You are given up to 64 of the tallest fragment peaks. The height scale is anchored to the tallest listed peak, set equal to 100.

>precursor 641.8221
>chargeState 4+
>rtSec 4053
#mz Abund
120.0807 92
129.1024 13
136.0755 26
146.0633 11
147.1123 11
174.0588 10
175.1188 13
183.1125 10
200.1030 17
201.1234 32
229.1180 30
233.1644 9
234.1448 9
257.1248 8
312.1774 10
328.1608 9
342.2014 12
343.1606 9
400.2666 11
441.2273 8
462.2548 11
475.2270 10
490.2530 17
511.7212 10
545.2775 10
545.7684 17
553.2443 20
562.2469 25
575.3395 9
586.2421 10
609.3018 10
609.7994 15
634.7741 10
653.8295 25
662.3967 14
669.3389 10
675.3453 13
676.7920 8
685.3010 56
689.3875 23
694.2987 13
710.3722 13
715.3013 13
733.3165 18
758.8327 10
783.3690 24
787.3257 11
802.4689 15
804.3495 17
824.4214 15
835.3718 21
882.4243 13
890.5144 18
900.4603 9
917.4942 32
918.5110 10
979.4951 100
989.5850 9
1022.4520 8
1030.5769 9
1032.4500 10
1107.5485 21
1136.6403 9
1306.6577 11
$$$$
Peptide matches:
1) EVNENFAIDLIAQQPVNEVEHR (confident, 99%)
Mods: none | Elemental formula: C111H174N32O38 | Calculated mass: 2563.2667 Da | Precursor error: -2.9 ppm | Backbone bonds with an ion: 16 of 21 | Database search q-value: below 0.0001 | Protein: NADH dehydrogenase [ubiquinone] iron-sulfur protein 6, mitochondrial (Ndufs6, P52503) | Location: 54-75 | Residues whose order the peaks leave open: E1-V2, E4-N5, A12-Q13, P15-V16, E18-V19
Ion assignments: {"y1": 175.1188, "y2": 312.1774, "y3": 441.2273, "y5": 669.3389, "y6": 783.3690, "y8": 979.4951, "y8++": 490.2530, "y9": 1107.5485, "y11": 1306.6577, "y11++": 653.8295, "y12++": 710.3722, "y14++": 824.4214, "b2": 229.1180, "b3": 343.1606, "b5": 586.2421, "b6": 733.3165, "b7": 804.3495, "b9": 1032.4500, "y9-H2O++": 545.2775, "y9-NH3++": 545.7684, "y10-H2O++": 609.3018, "y10-NH3++": 609.7994, "b6-H2O": 715.3013, "b7-NH3": 787.3257, "a2": 201.1234, "internal AQ": 200.1030, "internal QQ": 257.1248, "internal AQQ": 328.1608, "internal IDL": 342.2014, "imm(F)": 120.0807}

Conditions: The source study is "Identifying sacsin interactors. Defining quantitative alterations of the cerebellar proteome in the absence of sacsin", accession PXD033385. Species listed for the study: Homo sapiens and Mus musculus. Conditions of this sample: strain: C57BL/6; material: cerebellum; genotype: Sacs knockout; extract: whole tissue lysate (8 M urea); method: Orbitrap Exploris 480. Protease for the digest: trypsin. The experiment used HCD for fragmentation.